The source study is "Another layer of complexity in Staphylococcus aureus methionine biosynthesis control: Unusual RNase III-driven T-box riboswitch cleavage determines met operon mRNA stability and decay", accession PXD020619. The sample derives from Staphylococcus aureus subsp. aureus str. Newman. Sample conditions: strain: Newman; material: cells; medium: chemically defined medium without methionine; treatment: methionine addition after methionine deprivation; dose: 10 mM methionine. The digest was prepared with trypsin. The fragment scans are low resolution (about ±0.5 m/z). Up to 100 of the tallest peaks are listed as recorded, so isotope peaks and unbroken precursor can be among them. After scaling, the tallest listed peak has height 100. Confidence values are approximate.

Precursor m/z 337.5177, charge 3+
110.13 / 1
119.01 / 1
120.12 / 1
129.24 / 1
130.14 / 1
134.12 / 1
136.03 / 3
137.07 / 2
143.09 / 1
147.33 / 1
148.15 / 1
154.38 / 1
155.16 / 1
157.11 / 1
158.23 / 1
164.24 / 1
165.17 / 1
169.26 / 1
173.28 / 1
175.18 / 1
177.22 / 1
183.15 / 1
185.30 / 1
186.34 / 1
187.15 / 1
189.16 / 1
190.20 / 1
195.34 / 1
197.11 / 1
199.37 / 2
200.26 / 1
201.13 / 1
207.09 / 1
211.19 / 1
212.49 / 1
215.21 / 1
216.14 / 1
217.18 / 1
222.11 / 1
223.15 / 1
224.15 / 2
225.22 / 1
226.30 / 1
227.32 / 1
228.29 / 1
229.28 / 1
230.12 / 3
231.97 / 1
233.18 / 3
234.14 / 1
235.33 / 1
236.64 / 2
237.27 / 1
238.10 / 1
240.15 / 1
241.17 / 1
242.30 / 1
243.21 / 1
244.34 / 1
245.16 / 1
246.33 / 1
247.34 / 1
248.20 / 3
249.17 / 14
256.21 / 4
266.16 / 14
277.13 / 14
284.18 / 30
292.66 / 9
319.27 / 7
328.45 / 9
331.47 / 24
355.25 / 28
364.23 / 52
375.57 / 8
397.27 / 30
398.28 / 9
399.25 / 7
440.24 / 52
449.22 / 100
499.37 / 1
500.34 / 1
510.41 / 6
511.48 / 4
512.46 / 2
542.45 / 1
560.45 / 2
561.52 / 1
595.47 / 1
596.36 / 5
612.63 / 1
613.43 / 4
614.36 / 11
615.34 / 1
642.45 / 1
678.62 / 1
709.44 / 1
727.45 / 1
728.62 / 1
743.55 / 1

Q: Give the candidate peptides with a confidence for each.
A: LFHTLDEK[+8.0142] (near certain)

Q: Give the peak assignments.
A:
- a2, 233.18
- y2-H2O, 266.16
- y2, 284.18
- precursor-H2O 3+, 331.47
- b6-H2O 2+, 355.25
- b6 2+, 364.23
- y7-H2O 2+, 440.24
- y7 2+, 449.22
- y5-NH3, 596.36
- y5, 613.43

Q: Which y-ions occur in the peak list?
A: y2, y5 and y7.

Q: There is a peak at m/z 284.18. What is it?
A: You are looking at y2 at m/z 284.18, which corresponds to the last 2 residues (EK), charge 1+.

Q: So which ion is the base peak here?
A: For m/z 449.22, the assignment is y7 2+: the last 7 residues (FHTLDEK), charge 2+.

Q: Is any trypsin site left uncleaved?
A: No.